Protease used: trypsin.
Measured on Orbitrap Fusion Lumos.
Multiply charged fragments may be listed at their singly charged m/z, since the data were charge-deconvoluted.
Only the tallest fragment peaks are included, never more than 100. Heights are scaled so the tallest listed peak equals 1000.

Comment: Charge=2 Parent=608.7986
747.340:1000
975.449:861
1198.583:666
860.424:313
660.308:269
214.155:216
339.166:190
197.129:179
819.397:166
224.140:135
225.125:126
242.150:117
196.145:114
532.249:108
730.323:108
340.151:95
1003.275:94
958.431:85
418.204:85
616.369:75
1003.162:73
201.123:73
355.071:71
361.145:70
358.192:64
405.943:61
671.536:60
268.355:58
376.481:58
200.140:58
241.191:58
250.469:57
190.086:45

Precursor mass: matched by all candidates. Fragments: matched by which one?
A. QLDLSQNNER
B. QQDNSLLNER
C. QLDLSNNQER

Answer: A

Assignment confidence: confident
Fragment ions: {"201.123": "internal-LS", "214.155": "a2", "224.140": "b2-H2O", "225.125": "b2-NH3", "242.150": "b2", "339.166": "b3-H2O", "340.151": "b3-NH3", "418.204": "y3", "532.249": "y4", "660.308": "y5", "747.340": "y6", "860.424": "y7", "958.431": "y8-NH3", "975.449": "y8"}